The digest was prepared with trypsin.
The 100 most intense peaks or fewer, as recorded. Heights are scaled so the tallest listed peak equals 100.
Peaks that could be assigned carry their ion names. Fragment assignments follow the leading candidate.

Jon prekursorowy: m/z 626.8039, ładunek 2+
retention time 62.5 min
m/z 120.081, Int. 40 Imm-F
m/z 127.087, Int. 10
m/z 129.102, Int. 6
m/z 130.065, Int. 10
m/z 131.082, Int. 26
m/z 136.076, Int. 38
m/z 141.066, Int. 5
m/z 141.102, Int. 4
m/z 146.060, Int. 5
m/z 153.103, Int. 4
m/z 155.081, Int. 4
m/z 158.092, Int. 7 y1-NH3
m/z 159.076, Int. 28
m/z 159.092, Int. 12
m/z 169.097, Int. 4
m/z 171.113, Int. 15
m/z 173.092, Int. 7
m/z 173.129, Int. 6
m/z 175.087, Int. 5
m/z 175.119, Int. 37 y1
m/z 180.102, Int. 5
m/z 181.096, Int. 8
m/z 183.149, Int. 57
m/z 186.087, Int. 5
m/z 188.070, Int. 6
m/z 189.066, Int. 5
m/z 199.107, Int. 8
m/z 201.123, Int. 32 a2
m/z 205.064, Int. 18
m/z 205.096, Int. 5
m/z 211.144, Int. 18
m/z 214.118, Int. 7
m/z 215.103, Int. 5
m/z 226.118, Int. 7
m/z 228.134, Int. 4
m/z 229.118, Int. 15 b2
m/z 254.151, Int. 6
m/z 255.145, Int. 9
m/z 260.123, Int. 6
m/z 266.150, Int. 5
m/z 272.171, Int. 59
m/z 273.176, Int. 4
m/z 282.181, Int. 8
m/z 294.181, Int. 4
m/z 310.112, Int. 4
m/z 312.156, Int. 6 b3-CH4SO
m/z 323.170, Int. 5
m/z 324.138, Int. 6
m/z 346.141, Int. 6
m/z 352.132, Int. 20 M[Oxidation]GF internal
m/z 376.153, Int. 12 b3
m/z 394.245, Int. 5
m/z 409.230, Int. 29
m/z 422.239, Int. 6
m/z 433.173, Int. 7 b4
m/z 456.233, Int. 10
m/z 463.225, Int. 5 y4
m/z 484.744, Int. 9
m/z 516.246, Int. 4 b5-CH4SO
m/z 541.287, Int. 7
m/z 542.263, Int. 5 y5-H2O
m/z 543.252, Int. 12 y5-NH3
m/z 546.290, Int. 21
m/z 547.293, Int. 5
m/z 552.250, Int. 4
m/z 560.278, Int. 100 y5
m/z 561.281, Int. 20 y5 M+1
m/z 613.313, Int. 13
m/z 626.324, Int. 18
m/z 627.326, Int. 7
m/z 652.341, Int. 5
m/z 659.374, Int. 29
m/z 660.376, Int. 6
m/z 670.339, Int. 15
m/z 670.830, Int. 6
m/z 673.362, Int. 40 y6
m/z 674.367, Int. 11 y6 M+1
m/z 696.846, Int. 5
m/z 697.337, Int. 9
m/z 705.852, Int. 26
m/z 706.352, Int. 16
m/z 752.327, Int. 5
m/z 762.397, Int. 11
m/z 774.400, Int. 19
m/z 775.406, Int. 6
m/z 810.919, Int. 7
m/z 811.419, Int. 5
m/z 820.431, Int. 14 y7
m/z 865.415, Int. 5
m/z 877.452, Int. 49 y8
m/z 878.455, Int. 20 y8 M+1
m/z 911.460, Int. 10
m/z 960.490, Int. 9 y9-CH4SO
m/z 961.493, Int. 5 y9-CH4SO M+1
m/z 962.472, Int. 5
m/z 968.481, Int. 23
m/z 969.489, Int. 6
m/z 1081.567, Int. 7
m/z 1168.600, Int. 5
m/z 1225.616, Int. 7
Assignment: DLM[Oxidation]GFLPSSNR
Match confidence: secure, 99%
Lower-ranked matches: none
Molecular formula: C53H85N15O18S
Intensity explained: 36%
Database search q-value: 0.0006
Organism: Salpingoeca rosetta
Neutral mass: 1251.593 Da
Residues the ladder does not order: D1-L2, S8-N10